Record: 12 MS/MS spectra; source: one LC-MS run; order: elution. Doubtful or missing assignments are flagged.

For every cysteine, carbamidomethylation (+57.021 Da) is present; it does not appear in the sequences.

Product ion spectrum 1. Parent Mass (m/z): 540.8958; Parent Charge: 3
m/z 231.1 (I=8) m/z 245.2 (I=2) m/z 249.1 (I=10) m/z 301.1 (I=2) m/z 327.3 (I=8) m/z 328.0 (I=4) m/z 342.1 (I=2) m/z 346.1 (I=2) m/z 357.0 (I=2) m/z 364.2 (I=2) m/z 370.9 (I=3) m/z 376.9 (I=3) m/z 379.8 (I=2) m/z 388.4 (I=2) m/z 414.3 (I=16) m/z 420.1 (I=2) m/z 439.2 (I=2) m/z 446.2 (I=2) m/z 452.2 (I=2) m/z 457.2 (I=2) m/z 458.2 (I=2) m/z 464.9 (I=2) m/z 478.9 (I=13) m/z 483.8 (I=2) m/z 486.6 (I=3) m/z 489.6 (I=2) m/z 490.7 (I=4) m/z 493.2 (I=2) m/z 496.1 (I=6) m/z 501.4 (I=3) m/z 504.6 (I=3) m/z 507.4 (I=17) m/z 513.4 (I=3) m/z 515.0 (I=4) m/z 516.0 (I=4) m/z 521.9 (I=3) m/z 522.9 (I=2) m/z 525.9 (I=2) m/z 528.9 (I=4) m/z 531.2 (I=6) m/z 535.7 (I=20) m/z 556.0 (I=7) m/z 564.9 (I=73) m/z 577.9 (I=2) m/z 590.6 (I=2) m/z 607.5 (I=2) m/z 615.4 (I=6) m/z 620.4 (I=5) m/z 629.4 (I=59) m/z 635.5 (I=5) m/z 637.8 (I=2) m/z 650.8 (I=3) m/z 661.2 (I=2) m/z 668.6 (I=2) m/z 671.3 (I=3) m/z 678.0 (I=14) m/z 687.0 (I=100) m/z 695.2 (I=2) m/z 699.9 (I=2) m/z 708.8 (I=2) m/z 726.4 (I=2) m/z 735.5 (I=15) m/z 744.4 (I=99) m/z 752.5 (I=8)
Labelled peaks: no ion series assigned
Likeliest peptide: unassigned

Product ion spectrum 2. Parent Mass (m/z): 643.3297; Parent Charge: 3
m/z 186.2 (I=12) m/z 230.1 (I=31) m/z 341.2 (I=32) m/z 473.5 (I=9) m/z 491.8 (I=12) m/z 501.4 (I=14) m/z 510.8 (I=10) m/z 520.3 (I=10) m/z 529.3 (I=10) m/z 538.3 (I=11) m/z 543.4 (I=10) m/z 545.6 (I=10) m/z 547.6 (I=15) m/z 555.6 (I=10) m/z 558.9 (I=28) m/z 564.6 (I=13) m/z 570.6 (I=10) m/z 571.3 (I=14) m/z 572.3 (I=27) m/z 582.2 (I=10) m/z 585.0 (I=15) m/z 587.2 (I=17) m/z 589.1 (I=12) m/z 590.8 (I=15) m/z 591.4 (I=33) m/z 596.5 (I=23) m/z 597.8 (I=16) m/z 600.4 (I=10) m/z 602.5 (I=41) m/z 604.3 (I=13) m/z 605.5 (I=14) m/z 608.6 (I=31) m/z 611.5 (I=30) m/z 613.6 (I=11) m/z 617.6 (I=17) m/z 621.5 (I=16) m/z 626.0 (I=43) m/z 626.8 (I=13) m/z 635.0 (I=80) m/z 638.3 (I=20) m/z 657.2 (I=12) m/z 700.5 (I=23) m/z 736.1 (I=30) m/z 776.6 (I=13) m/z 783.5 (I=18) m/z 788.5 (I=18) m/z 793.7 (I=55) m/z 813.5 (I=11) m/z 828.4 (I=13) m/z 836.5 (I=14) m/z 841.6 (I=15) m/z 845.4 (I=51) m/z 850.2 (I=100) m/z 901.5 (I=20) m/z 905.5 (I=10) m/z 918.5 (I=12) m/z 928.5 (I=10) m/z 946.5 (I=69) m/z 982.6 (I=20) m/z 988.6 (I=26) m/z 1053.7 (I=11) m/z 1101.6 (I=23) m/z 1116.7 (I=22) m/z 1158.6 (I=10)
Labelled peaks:
845.4,y7
982.6,y8
491.8,y8 2+
657.2,y11 2+
700.5,y12 2+
736.1,y13 2+
793.7,y14 2+
850.2,y15 2+
230.1,b2
529.3,b5
946.5,b9
590.8,b11 2+
828.4,y7-NH3
928.5,b9-H2O
Likeliest peptide: TQLDASTTKHPSEEKQK
Conf.: 98%

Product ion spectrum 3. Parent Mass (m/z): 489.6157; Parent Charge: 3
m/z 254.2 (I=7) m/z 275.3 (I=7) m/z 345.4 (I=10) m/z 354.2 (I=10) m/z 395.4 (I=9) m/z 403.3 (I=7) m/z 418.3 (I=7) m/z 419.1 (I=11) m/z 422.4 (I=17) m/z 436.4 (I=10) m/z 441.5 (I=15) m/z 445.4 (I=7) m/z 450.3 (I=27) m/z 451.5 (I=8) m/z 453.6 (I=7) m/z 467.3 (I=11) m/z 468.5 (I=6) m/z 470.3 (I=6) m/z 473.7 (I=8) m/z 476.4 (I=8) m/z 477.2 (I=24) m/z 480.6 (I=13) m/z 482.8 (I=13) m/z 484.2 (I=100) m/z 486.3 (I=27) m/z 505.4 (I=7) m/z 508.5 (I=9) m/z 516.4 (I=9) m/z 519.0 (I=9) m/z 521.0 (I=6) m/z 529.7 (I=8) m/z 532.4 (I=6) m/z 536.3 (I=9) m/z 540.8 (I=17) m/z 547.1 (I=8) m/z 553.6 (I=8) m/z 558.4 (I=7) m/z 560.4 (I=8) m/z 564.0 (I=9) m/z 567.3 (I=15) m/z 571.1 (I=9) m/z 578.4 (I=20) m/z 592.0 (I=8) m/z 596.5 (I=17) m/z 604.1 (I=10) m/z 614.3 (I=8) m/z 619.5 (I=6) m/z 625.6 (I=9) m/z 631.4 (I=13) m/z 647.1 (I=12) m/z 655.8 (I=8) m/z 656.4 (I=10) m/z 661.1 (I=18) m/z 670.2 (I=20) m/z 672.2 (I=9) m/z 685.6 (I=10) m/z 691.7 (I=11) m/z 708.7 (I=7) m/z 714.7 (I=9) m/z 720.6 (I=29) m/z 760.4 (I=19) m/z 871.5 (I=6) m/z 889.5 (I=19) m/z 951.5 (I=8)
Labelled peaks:
275.3,y3
403.3,y4
516.4,y5
631.4,y6
760.4,y7
889.5,y8
445.4,y8 2+
254.2,b2
450.3,b4
578.4,b5
354.2,b6 2+
419.1,b7 2+
951.5,b8
476.4,b8 2+
625.6,b11 2+
661.1,b12 2+
871.5,y8-H2O
560.4,b5-H2O
345.4,b6-H2O 2+
422.4,a4
Likeliest peptide: RPPVKEEDLKGAK
Conf.: 99%

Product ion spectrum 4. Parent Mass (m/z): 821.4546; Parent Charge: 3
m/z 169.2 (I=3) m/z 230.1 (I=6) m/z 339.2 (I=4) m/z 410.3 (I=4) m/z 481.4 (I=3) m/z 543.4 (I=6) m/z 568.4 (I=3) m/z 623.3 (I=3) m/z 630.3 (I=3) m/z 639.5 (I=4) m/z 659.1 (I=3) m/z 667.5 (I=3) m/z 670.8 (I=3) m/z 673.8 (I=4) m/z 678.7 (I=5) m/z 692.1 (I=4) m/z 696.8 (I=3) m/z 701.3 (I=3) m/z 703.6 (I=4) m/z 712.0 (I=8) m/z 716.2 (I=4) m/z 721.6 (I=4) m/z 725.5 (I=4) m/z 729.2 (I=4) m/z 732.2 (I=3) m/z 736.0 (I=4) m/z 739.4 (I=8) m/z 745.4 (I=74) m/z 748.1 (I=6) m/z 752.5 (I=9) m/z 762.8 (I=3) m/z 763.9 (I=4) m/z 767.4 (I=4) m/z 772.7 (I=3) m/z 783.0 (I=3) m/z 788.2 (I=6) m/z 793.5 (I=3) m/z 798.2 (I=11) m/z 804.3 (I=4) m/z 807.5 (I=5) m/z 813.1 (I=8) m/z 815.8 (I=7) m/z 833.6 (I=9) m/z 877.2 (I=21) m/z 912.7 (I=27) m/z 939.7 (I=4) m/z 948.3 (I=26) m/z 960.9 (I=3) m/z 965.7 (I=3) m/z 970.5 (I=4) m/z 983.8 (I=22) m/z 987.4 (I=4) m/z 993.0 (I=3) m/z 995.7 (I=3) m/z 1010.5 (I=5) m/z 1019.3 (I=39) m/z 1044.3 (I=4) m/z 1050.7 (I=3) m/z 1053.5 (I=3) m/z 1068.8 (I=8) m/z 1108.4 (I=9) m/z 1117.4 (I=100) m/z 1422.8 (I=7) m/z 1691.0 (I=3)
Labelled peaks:
543.4,y5
970.5,y10
1422.8,y14
712.0,y14 2+
798.2,y16 2+
833.6,y17 2+
877.2,y18 2+
912.7,y19 2+
948.3,y20 2+
983.8,y21 2+
1019.3,y22 2+
1068.8,y23 2+
1117.4,y24 2+
745.4,y24 3+
230.1,b2
568.4,b6
639.5,b7
Likeliest peptide: TKPVAAAASATAPAKRPASATPGQNK
Conf.: 90%

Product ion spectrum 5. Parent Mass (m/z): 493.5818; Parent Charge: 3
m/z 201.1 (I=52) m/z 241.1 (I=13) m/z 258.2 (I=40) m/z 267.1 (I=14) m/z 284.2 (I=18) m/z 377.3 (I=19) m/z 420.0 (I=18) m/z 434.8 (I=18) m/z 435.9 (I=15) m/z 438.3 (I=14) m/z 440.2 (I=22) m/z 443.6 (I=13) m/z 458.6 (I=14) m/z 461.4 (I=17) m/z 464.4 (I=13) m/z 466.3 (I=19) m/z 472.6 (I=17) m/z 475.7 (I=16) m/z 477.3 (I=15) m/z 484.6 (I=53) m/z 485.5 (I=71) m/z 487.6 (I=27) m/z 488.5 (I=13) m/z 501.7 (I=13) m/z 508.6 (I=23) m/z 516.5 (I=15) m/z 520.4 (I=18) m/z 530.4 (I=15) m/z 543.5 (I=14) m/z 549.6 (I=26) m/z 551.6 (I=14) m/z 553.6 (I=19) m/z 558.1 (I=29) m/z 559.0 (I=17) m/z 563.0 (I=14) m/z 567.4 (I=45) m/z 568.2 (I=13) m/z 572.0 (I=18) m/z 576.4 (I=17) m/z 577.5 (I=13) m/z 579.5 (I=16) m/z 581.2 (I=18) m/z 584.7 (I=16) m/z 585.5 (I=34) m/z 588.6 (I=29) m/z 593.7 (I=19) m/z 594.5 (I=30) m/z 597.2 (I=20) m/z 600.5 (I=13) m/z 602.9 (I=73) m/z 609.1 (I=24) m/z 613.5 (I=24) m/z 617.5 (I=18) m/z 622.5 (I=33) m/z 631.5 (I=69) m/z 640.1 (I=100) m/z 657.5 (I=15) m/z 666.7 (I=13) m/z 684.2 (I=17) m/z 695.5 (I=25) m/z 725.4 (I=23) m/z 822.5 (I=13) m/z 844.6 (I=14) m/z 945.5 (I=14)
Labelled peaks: no ion series assigned
Likeliest peptide: no peptide assigned

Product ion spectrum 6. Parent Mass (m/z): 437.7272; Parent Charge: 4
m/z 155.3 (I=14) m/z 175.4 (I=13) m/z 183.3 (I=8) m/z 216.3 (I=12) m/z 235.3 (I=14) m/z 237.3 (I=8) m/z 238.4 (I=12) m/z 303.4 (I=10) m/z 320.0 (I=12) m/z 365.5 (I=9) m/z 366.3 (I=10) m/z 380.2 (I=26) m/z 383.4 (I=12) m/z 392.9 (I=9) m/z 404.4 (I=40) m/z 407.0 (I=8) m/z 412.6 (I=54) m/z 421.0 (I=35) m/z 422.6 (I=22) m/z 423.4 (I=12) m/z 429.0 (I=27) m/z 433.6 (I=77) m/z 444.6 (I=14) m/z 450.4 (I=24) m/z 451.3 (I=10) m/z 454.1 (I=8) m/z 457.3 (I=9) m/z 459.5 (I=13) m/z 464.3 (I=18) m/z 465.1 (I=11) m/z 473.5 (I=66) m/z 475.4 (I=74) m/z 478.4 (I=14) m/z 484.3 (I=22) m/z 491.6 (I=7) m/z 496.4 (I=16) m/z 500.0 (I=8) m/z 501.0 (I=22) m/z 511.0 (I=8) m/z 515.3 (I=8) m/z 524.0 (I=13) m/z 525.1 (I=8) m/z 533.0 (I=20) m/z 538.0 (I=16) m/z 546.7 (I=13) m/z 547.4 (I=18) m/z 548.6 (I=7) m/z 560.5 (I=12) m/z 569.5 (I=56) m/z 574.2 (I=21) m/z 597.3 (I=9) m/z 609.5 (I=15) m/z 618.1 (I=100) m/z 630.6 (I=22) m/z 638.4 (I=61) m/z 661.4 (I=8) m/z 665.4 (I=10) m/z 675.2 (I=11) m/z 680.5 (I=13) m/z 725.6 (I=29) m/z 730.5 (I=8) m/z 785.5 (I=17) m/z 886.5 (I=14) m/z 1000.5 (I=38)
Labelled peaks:
303.4,y2
404.4,y3
475.4,y4
238.4,y4 2+
638.4,y5
320.0,y5 2+
785.5,y6
886.5,y7
1000.5,y8
501.0,y8 2+
569.5,y9 2+
380.2,y9 3+
618.1,y10 2+
412.6,y10 3+
675.2,y11 2+
725.6,y12 2+
484.3,y12 3+
457.3,y4-H2O
183.3,b2-NH3
496.4,b5-H2O
730.5,b7-H2O
473.5,b9-H2O 2+
433.6,parent-H2O 4+
Likeliest peptide: QAVTNPHNTFYATKR
Conf.: 99%

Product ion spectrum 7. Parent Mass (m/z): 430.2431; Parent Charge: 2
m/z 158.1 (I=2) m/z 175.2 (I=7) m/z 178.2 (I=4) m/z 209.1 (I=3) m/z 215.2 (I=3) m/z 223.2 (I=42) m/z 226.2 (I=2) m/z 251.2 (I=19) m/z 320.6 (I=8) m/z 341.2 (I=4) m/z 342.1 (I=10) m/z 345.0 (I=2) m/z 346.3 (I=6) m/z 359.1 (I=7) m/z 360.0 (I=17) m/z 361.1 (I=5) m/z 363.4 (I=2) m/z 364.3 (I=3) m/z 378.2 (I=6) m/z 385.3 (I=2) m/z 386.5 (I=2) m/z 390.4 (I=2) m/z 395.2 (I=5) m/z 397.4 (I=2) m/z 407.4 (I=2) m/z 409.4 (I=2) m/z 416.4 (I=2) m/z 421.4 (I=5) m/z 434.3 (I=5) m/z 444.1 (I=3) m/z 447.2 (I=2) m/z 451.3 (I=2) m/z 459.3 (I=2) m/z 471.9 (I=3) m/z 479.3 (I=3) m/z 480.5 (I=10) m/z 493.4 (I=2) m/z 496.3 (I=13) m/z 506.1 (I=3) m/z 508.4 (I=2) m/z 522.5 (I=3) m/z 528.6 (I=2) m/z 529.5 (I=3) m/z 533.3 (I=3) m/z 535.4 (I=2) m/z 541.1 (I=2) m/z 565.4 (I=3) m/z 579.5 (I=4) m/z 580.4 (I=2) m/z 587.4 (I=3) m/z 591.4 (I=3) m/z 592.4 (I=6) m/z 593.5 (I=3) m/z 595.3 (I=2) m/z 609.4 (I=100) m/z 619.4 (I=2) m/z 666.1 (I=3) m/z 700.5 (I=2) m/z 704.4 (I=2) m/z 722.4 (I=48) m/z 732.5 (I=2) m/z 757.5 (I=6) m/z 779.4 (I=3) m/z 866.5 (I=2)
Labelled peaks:
175.2,y1
395.2,y3
496.3,y4
609.4,y5
722.4,y6
251.2,b2
364.3,b3
158.1,y1-NH3
215.2,y2-NH3
378.2,y3-NH3
479.3,y4-NH3
591.4,y5-H2O
592.4,y5-NH3
704.4,y6-H2O
346.3,b3-H2O
447.2,b4-H2O
223.2,a2
Likeliest peptide: HILTYGR
Conf.: 95%

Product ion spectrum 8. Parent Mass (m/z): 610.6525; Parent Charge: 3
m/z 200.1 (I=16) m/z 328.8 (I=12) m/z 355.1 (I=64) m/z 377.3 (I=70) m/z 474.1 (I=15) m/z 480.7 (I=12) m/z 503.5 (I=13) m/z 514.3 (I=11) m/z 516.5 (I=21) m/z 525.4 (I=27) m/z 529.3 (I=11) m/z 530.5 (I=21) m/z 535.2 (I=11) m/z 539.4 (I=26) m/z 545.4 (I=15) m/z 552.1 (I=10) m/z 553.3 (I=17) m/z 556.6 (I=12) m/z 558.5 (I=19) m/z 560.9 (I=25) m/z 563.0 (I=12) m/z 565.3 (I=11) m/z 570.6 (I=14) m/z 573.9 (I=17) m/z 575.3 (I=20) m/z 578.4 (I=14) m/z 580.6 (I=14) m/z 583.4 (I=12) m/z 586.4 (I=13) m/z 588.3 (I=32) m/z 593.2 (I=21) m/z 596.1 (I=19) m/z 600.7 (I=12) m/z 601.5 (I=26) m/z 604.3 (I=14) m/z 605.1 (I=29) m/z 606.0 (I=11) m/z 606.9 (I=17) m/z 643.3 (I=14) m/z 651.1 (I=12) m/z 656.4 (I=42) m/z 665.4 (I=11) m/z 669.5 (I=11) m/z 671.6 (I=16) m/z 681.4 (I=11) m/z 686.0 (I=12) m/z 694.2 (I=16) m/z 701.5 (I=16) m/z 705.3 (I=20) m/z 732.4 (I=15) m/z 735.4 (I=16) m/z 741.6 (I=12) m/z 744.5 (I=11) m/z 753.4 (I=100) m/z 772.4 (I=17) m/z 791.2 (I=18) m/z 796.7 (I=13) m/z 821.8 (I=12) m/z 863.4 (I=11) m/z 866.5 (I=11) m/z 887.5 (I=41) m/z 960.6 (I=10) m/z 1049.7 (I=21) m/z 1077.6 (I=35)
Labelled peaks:
656.4,y5
328.8,y5 2+
753.4,y6
377.3,y6 2+
866.5,y7
643.3,b6
863.4,b8
1077.6,b10
539.4,b10 2+
588.3,b11 2+
735.4,y6-H2O
Likeliest peptide: TGRSIKGYTLPPHCSR
Conf.: 90%

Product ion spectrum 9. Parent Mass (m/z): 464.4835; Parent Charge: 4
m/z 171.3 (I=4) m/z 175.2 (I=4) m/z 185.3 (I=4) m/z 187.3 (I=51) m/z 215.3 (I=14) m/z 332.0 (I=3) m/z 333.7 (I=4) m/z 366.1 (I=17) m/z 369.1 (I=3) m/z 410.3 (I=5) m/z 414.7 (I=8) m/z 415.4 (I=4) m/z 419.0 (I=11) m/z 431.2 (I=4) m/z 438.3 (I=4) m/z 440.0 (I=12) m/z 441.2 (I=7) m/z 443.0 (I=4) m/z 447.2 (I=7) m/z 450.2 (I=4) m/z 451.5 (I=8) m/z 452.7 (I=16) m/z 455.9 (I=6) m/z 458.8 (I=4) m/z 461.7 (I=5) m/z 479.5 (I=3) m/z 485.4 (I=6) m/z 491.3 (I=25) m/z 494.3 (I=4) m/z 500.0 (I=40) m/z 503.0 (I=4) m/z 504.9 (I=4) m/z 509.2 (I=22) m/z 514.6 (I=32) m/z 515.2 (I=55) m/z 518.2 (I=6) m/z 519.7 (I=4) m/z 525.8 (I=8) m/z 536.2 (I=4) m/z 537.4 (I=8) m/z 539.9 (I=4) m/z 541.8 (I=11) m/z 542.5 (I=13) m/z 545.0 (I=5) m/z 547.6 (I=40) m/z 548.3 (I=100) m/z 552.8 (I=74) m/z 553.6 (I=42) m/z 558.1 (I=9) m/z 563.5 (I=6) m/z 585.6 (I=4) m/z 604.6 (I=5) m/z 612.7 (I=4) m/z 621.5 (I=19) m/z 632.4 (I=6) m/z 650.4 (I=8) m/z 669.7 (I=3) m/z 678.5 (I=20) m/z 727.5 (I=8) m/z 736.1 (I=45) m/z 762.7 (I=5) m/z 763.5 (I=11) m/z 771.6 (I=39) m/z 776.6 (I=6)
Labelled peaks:
175.2,y1
440.0,y7 2+
552.8,y9 2+
621.5,y10 2+
414.7,y10 3+
678.5,y11 2+
452.7,y11 3+
736.1,y12 2+
491.3,y12 3+
771.6,y13 2+
514.6,y13 3+
547.6,y14 3+
215.3,b2
187.3,a2
Likeliest peptide: TLVADNHPESERISMR
Conf.: 99%

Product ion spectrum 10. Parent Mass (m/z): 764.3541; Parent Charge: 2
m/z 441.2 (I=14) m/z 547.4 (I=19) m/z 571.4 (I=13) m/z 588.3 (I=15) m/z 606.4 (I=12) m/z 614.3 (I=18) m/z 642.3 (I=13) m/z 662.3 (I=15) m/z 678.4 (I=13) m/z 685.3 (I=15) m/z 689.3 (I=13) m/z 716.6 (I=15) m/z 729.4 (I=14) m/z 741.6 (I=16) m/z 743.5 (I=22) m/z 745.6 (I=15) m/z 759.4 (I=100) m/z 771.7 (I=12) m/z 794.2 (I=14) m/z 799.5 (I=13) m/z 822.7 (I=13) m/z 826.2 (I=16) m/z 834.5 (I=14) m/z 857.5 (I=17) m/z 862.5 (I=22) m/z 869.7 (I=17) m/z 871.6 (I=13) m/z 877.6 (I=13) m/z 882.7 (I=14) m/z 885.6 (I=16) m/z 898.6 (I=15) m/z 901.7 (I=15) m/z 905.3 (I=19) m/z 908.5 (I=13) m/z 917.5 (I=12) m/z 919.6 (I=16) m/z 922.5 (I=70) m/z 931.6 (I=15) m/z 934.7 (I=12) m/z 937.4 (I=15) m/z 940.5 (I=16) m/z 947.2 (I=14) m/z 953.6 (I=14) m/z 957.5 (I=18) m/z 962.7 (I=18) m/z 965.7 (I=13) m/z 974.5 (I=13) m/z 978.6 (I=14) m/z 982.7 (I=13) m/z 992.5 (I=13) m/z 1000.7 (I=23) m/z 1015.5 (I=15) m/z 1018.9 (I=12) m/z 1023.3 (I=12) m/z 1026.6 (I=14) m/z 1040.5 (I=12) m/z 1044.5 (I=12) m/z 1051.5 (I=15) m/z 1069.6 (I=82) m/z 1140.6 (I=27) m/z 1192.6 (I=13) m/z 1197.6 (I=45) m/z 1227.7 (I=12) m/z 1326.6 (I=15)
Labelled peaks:
547.4,y5
662.3,y6
759.4,y7
922.5,y8
1069.6,y9
1140.6,y10
1197.6,y11
1326.6,y12
606.4,b6
1051.5,y9-H2O
441.2,b5-H2O
588.3,b6-H2O
Likeliest peptide: SNEGAFYPDLTTGR
Conf.: 98%

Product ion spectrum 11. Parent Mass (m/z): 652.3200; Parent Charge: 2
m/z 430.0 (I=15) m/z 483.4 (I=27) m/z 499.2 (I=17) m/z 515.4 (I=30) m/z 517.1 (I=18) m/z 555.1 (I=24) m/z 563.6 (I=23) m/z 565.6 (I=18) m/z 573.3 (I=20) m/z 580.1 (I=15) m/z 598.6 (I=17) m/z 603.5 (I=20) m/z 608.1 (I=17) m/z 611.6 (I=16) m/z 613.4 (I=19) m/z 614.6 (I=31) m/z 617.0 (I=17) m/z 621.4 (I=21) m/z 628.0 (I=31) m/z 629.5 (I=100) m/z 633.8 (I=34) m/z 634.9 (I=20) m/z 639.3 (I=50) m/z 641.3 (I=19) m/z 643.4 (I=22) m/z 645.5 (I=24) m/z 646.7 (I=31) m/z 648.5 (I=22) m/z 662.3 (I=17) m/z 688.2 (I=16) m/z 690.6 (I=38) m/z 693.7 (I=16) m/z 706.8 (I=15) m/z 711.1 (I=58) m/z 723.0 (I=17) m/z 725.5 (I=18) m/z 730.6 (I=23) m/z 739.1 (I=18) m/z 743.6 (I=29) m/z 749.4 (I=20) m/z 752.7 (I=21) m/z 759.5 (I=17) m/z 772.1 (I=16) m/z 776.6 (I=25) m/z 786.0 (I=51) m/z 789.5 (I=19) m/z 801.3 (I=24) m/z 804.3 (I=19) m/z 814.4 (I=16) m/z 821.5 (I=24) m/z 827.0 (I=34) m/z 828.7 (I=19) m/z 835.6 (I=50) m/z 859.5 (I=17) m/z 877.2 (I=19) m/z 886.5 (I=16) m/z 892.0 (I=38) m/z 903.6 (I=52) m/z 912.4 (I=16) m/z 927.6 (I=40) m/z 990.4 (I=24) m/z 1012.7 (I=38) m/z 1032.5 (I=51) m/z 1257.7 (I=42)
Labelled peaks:
515.4,y4
614.6,y5
743.6,y6
903.6,y7
1032.5,y8
517.1,y8 2+
789.5,b7
725.5,y6-H2O
886.5,y7-NH3
643.4,parent-H2O 2+
Likeliest peptide: DGVECEVINLR
Conf.: 90%

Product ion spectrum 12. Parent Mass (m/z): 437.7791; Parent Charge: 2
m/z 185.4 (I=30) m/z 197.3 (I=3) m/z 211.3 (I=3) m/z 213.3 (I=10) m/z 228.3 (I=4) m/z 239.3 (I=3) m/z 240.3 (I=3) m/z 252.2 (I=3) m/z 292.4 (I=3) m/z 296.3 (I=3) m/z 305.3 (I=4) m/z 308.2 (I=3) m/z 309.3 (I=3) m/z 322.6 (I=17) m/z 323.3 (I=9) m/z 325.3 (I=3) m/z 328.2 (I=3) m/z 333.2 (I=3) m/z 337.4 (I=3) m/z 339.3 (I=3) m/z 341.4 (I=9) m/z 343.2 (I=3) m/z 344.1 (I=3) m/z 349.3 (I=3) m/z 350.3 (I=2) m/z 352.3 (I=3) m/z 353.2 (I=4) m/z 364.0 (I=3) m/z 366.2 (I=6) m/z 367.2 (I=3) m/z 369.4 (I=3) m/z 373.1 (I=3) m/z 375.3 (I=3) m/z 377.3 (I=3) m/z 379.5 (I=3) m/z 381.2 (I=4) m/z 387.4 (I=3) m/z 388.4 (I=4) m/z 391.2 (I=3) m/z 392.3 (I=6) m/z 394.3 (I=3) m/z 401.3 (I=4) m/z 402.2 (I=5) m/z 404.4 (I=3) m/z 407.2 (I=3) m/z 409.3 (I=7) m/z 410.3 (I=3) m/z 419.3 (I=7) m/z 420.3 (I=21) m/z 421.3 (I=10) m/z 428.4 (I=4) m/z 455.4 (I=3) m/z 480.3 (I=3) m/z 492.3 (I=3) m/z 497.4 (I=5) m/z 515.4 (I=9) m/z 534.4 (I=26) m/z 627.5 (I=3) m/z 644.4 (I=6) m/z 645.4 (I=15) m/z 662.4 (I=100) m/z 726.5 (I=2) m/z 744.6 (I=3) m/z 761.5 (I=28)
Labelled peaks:
534.4,y4
662.4,y5
761.5,y6
213.3,b2
341.4,b3
305.3,y2-NH3
645.4,y5-NH3
185.4,a2
Likeliest peptide: LVQVLFR
Conf.: 50%

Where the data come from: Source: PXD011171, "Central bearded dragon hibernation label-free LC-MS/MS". Material from Pogona vitticeps was analysed. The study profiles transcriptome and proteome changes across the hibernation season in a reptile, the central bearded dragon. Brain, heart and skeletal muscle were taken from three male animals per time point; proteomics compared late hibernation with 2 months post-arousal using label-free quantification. Tissue homogenized in RIPA buffer with protease inhibitors, trypsin digestion, nanoLC C18 60 min gradient, Orbitrap Fusion Lumos positive DDA, HCD with ion-trap MS2, label-free quantification, Mascot search. The proteins were cleaved with trypsin. Measurements were performed with Orbitrap Fusion Lumos as the instrument. Fragment tolerance: 0.5 m/z.